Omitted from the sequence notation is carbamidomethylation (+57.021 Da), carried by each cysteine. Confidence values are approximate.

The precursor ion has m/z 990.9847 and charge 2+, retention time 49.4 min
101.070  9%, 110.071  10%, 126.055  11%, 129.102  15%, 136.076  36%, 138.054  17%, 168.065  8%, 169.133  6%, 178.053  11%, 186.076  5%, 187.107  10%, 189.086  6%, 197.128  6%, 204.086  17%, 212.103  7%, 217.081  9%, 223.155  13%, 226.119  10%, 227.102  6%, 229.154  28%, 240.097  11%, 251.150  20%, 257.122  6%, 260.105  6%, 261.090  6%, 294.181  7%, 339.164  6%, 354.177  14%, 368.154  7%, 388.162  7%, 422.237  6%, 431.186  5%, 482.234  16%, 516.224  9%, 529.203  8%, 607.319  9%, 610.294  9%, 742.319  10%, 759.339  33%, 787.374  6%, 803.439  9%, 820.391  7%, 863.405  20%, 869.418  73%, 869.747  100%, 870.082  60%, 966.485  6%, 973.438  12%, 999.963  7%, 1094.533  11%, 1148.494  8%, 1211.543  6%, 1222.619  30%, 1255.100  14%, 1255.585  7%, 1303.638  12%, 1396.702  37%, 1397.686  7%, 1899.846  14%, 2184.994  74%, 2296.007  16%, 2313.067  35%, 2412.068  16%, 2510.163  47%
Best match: HIPTSAPVYQQPQQQQM
P(correct): 0.90
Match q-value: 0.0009
Protein match: LIM and SH3 domain protein 1 (Lasp1, Q61792)
Location: 165-181
Order not fixed by the main ion series: H1-I2, P3-A6, P7-V8, Y9-Q11, P12-M17
Identified fragments:
101.070  9% = imm. Q, 110.071  10% = imm. H, 126.055  11% = ?, 129.102  15% = ?, 136.076  36% = imm. Y, 138.054  17% = ?, 168.065  8% = ?, 169.133  6% = ?, 178.053  11% = ?, 186.076  5% = ?, 187.107  10% = ?, 189.086  6% = ?, 197.128  6% = ?, 204.086  17% = ?, 212.103  7% = ?, 217.081  9% = ?, 223.155  13% = a2, 226.119  10% = ?, 227.102  6% = ?, 229.154  28% = ?, 240.097  11% = ?, 251.150  20% = b2, 257.122  6% = ?, 260.105  6% = y2-H2O, 261.090  6% = y2-NH3, 294.181  7% = ?, 339.164  6% = ?, 354.177  14% = ?, 368.154  7% = ?, 388.162  7% = y3-H2O, 422.237  6% = ?, 431.186  5% = ?, 482.234  16% = ?, 516.224  9% = y4-H2O, 529.203  8% = ?, 607.319  9% = b6, 610.294  9% = ?, 742.319  10% = y6-NH3, 759.339  33% = y6, 787.374  6% = ?, 803.439  9% = b8, 820.391  7% = ?, 863.405  20% = ?, 869.418  73% = ?, 869.747  100% = ?, 870.082  60% = ?, 966.485  6% = ?, 973.438  12% = ?, 999.963  7% = ?, 1094.533  11% = ?, 1148.494  8% = ?, 1211.543  6% = ?, 1222.619  30% = b11, 1255.100  14% = ?, 1255.585  7% = ?, 1303.638  12% = ?, 1396.702  37% = ?, 1397.686  7% = ?, 1899.846  14% = ?, 2184.994  74% = ?, 2296.007  16% = ?, 2313.067  35% = ?, 2412.068  16% = ?, 2510.163  47% = ?

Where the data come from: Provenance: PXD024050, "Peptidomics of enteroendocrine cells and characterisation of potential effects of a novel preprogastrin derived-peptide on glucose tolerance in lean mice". Organism: Mus musculus. FACS-sorted cells or tissue homogenised in 6 M guanidine HCl, 80% acetonitrile precipitation, HLB µElution SPE, reduction and alkylation; nano-flow LC-MS/MS on Q Exactive Plus, data-dependent acquisition, PEAKS identification. Measurement was carried out with no protease digestion.